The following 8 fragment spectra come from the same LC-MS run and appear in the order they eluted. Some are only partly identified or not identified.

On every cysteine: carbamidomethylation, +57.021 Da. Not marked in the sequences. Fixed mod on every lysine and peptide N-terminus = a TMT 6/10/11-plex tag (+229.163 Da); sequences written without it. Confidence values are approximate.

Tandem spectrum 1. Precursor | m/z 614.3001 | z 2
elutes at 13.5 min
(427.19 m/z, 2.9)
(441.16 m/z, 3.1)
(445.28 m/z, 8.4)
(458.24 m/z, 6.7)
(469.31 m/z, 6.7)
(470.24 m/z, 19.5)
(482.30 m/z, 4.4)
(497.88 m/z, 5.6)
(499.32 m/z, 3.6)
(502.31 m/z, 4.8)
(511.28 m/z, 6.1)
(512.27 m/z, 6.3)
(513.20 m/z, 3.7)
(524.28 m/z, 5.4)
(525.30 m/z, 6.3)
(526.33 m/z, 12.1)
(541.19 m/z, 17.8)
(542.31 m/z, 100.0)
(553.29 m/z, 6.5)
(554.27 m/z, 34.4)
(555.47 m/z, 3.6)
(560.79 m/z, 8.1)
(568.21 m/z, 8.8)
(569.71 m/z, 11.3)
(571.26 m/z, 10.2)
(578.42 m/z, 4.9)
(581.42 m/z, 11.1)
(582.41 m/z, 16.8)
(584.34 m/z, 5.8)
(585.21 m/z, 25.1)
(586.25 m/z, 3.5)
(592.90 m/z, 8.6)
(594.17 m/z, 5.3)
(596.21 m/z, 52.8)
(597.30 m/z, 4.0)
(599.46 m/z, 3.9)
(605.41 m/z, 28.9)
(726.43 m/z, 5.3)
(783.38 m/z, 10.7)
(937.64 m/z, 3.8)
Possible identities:
  GGGGPGGGGPGGGSA (probable, 90%)
What each peak is:
  427.19 y6-H2O+
  445.28 y6+
  458.24 b4+
  502.31 y7+
  541.19 y8-H2O+
  584.34 a6+
  594.17 b6-H2O+
  605.41 p-H2O++
  726.43 b8+
  783.38 b9+
  937.64 b11+

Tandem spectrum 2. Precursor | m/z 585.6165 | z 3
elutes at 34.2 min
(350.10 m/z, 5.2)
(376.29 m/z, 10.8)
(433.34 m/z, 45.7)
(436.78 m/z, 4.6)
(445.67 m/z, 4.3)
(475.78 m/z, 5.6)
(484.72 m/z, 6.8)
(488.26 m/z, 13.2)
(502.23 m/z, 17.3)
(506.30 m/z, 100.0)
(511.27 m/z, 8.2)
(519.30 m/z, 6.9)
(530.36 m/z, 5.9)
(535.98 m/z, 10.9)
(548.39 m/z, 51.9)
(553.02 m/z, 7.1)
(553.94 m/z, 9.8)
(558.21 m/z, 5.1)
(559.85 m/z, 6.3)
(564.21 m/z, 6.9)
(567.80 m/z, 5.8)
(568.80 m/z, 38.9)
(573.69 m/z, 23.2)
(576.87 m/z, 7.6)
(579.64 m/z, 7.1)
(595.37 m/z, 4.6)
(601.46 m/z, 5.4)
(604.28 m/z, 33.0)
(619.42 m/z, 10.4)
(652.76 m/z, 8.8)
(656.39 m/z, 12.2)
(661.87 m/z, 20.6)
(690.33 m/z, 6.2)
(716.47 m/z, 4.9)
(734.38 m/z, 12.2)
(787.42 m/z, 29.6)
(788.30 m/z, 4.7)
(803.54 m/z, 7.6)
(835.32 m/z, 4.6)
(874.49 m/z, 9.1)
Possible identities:
  EEPAMSM(ox)DAN(deam)GK (probable, 95%)
  EEPAM(ox)SMDAN(deam)GK (outside chance, 5%)
Localization is not certain.
What each peak is for the first candidate:
  376.29 y1+
  433.34 y2+
  475.78 y7-H2O++
  484.72 y7++
  488.26 b2+
  502.23 b7-H2O++
  511.27 b7++
  530.36 y3-H2O+
  548.39 y3+
  559.85 b8-H2O++
  568.80 b8++
  595.37 b9-H2O++
  601.46 y4-H2O+
  604.28 b9++
  619.42 y4+
  652.76 b10-H2O++
  656.39 b4+
  661.87 b10++
  716.47 y5-H2O+
  734.38 y5+
  787.42 b5+
  788.30 b5+ M+1
  874.49 b6+

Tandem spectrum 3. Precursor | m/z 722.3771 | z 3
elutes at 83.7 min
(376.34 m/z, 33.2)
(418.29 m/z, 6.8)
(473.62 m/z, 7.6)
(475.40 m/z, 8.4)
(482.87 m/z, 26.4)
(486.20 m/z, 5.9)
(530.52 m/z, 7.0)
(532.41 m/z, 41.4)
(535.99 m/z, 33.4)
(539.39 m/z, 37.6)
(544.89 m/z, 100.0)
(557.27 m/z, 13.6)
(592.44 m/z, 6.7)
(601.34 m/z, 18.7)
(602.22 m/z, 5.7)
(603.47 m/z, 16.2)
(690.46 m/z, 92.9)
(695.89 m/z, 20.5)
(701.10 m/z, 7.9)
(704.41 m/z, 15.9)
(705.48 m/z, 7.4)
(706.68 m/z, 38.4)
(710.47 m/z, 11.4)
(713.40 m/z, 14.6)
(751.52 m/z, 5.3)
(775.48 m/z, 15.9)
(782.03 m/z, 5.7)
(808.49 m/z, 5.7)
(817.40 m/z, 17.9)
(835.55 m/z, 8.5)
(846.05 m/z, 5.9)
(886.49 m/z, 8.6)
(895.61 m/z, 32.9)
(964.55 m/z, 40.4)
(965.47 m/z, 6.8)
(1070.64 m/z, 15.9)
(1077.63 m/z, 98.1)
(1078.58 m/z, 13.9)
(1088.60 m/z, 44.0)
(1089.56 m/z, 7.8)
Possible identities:
  ASTNTMELPDTN(deam)GAGVK (probable, 95%)
What each peak is:
  376.34 y1+
  418.29 b6++
  475.40 y2+
  482.87 b7++
  530.52 b8-H2O++
  532.41 y3+
  539.39 b8++
  544.89 y9++
  592.44 y10-H2O++
  601.34 y10++
  603.47 y4+
  695.89 b11++
  704.41 b5+
  705.48 b5+ M+1
  775.48 y6+
  808.49 b14-H2O++
  817.40 b14++ or b6-H2O+
  835.55 b6+
  846.05 b15++
  886.49 b16-H2O++
  895.61 b16++
  964.55 b7+
  965.47 b7+ M+1
  1070.64 y9-H2O+
  1077.63 b8+
  1078.58 b8+ M+1
  1088.60 y9+
  1089.56 y9+ M+1

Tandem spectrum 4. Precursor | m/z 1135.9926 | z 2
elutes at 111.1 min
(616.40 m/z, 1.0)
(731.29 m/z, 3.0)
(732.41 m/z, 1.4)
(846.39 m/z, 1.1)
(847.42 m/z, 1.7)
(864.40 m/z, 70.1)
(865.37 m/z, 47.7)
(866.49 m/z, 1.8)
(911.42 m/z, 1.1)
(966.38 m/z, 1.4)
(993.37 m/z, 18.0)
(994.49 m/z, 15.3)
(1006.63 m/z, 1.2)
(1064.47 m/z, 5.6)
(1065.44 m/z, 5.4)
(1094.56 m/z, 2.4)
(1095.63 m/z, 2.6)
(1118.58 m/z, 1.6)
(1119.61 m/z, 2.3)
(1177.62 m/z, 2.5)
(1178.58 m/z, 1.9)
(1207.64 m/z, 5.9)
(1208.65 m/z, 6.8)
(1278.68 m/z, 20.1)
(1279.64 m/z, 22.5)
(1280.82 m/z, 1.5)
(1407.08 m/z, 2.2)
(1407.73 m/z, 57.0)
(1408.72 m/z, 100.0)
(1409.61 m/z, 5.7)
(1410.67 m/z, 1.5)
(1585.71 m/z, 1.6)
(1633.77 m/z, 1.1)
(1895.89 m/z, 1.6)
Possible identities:
  DAAAEYDELAEPQDFQDD (uncertain, 60%)
  other (uncertain, 40%)
What each peak is:
  846.39 y7-H2O+
  847.42 y7-NH3+
  864.40 y7+
  865.37 y7+ M+1
  993.37 y8+
  1064.47 y9+
  1094.56 b8+
  1177.62 y10+
  1178.58 y10+ M+1
  1207.64 b9+
  1278.68 b10+
  1407.73 b11+

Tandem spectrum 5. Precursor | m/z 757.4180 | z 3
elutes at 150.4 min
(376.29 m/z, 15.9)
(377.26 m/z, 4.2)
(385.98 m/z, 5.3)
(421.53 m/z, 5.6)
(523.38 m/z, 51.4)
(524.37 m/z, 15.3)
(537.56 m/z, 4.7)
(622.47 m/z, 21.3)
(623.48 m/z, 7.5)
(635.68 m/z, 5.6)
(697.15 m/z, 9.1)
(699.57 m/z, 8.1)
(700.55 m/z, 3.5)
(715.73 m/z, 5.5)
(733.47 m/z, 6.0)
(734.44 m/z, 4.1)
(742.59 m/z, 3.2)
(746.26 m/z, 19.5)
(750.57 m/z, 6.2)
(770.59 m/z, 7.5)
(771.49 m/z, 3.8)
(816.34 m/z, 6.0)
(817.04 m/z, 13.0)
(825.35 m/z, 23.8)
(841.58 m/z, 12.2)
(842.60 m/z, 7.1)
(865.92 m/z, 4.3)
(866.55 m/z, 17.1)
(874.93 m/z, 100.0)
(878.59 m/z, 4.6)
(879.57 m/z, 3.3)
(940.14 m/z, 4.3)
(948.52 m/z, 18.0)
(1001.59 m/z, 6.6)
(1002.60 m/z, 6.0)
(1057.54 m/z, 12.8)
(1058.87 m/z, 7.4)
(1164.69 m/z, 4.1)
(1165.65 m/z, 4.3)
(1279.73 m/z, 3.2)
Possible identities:
  AIATLAACYNNQQVFK (secure, 99%)
What each peak is:
  376.29 y1+
  377.26 y1+ M+1
  523.38 y2+
  524.37 y2+ M+1
  622.47 y3+
  623.48 y3+ M+1
  635.68 y8++
  697.15 b11++
  699.57 b5+
  700.55 b5+ M+1
  733.47 y4-NH3+
  750.57 y4+
  770.59 b6+
  771.49 b6+ M+1
  825.35 b13++
  841.58 b7+
  842.60 b7+ M+1
  874.93 b14++
  878.59 y5+
  879.57 y5+ M+1
  1001.59 b8+
  1164.69 b9+

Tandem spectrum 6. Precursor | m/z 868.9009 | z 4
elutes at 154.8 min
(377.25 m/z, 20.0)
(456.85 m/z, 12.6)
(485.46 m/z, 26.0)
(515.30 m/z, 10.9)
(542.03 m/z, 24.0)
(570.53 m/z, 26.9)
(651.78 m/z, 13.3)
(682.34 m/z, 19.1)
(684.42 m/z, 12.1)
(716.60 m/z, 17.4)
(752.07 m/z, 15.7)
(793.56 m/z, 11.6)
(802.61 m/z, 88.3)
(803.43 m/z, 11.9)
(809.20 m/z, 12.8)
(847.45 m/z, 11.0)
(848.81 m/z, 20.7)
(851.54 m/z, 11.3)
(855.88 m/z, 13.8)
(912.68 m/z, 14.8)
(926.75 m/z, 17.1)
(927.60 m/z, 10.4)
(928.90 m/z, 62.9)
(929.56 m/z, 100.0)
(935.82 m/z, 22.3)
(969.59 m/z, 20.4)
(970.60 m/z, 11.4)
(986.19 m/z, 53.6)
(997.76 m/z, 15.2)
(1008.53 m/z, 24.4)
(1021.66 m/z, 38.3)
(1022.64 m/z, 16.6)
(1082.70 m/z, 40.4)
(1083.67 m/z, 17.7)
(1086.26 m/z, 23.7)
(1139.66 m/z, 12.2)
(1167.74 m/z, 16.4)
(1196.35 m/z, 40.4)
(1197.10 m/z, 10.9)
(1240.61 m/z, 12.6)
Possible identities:
  FPPLGGGGGIGYEANPGVPPATM(ox)SGSM(diox)MGSDMR (outside chance, 10%)
  FPPLGGGGGIGYEANPGVPPATM(diox)SGSMMGSDM(ox)R (outside chance, 10%)
  FPPLGGGGGIGYEANPGVPPATMSGSM(diox)M(ox)GSDMR (outside chance, 5%)
  FPPLGGGGGIGYEANPGVPPATMSGSM(diox)MGSDM(ox)R (outside chance, 5%)
  other (favoured, 70%)
Localization is not certain.
What each peak is for the first candidate:
  377.25 b1+
  542.03 b10++
  570.53 b11++
  684.42 b4+
  716.60 b13++
  802.61 y15++
  912.68 b8+
  926.75 b18-H2O++
  928.90 y18++
  935.82 b18++
  969.59 b9+
  970.60 b9+ M+1
  986.19 y19++
  1021.66 y20++
  1082.70 b10+
  1083.67 b10+ M+1
  1086.26 y21++
  1139.66 b11+
  1167.74 y22++
  1196.35 y23++

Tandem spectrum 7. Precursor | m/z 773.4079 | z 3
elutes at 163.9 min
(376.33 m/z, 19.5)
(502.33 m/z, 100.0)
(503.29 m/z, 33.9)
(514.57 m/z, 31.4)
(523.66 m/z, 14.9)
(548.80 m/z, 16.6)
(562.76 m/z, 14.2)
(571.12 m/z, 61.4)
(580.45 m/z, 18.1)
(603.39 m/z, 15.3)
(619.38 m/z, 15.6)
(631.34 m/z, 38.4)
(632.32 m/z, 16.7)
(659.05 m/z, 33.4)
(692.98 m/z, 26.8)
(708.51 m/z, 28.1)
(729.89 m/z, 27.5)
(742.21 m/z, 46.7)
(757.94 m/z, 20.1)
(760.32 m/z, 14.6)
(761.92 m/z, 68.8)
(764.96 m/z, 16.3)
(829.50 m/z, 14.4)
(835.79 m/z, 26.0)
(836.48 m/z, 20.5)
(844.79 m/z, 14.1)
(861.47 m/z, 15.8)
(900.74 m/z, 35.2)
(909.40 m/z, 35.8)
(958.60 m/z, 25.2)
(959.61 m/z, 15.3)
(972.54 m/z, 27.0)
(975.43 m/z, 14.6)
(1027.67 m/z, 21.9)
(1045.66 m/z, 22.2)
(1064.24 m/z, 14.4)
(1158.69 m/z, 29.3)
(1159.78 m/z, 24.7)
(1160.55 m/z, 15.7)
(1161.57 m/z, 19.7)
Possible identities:
  YPLLLQ(deam)SIGQNTEEPTER (secure, 98%)
What each peak is:
  502.33 y4+
  503.29 y4+ M+1
  603.39 b3+
  631.34 y5+
  632.32 y5+ M+1
  729.89 b11++
  760.32 y6+
  829.50 b5+
  844.79 b13++
  861.47 y7+
  909.40 b14++
  958.60 b6+
  959.61 b6+ M+1
  975.43 y8+
  1027.67 b7-H2O+
  1045.66 b7+
  1158.69 b8+
  1159.78 b8+ M+1

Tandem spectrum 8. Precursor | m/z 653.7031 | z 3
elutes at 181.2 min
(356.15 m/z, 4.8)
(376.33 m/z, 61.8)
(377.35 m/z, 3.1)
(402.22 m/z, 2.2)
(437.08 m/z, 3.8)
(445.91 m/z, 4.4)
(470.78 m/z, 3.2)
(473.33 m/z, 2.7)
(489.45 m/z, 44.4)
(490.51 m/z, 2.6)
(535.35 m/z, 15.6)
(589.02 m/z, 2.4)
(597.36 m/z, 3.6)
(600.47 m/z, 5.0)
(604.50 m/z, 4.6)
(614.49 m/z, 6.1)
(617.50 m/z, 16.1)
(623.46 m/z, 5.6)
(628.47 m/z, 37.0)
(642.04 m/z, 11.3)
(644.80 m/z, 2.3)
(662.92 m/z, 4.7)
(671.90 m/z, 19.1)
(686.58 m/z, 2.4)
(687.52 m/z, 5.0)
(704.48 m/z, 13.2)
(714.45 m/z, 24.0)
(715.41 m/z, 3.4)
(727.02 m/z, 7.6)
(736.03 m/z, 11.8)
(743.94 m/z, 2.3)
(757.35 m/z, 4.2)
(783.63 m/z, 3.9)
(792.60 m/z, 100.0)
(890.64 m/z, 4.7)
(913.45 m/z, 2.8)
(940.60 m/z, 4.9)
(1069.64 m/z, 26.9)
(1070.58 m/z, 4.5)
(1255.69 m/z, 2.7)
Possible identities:
  GISLNPEQ(deam)WSQLK (secure, 98%)
What each peak is:
  376.33 y1+
  377.35 y1+ M+1
  445.91 y5++
  470.78 b7++
  489.45 y2+
  490.51 y2+ M+1
  535.35 b8++
  614.49 y8-H2O++
  617.50 y3+
  623.46 y8++
  628.47 b9++
  662.92 b10-H2O++
  687.52 y4-NH3+
  704.48 y4+
  714.45 b5+
  715.41 b5+ M+1
  727.02 b11-H2O++
  736.03 b11++
  792.60 b12++
  890.64 y5+
  940.60 b7+
  1069.64 b8+
  1070.58 b8+ M+1
  1255.69 b9+

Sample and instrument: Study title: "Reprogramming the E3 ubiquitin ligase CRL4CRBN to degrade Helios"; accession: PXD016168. Biological source: Homo sapiens. Conditions of this sample: run type: fraction series; strain: Jurkat; material: cells; health: T-cell acute lymphoblastic leukemia cell line; time: 4 hours; tmt channels: vehicle (DMSO) x3, ALV1 1 µM, ALV2 1 µM; fraction: 23. Enzyme used for proteolysis: trypsin. The peptide ions were fragmented by CID; the mass spectrometer was Orbitrap Fusion Lumos. Fragment tolerance: 0.5 m/z.